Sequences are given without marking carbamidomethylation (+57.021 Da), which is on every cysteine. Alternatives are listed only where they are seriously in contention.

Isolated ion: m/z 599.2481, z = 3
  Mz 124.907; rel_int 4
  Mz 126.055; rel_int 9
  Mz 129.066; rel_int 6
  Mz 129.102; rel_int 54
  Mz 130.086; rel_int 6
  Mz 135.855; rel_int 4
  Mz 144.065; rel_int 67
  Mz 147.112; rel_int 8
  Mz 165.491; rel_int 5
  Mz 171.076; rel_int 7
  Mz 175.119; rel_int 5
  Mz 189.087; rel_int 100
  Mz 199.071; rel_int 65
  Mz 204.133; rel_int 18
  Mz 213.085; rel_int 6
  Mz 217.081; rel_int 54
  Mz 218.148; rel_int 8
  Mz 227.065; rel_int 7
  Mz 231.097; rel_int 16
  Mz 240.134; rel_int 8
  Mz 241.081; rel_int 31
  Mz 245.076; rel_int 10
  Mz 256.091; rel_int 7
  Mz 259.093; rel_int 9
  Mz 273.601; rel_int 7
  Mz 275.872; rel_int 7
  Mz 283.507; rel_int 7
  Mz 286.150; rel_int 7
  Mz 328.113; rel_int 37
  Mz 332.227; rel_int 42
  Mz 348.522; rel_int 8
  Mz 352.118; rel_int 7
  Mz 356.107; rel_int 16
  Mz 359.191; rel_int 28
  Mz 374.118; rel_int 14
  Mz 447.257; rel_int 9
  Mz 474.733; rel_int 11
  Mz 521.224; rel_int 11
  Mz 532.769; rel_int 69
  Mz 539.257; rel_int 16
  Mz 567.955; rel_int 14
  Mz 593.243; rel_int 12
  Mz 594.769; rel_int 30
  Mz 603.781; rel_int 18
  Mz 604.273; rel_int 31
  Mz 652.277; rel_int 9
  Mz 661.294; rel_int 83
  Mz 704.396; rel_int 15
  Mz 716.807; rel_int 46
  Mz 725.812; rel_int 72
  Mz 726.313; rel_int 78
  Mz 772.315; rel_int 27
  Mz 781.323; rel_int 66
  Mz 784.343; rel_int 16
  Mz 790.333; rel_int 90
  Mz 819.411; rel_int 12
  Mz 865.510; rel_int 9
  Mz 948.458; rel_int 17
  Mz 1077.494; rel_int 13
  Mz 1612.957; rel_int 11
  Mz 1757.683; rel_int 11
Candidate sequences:
- DTEEDEEEDEKDKGK | 0.99
Formula: C70H110N18O37 | Calculated monoisotopic mass: 1794.7279 Da | Precursor error: -3.0 ppm | Explained intensity: 73% | Protein: Nuclear migration protein nudC (NUDC, Q9Y266) | Precursor neutral mass: 1794.722 Da | Residues whose order the peaks leave open: D1-T2, E10-K11
What each peak is:
129.102  y1-H2O
130.086  y1-NH3
147.112  y1
189.087  a2
199.071  b2-H2O
204.133  y2
213.085  int. TE-H2O
217.081  b2
227.065  int. ED-H2O
231.097  int. TE
241.081  int. EE-H2O
245.076  int. ED
259.093  int. EE
328.113  b3-H2O
332.227  y3
356.107  int. EED-H2O
374.118  int. EED
447.257  y4
474.733  y8 2+
539.257  y9 2+
593.243  parent-H2O 3+
594.769  y10-H2O 2+
603.781  y10 2+
652.277  y11-H2O 2+
661.294  y11 2+
704.396  y6
716.807  y12-H2O 2+
725.812  y12 2+
726.313  y12 2+ M+1
781.323  y13-H2O 2+
790.333  y13 2+
819.411  y7
948.458  y8
1077.494  y9

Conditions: Material from Homo sapiens was analysed. Recorded for this sample: strain: K562; treatment: none (nuclear proteome); extract: nuclear extract, FASP digest; method: label-free, UPS2 spike-in. Fragmentation = HCD.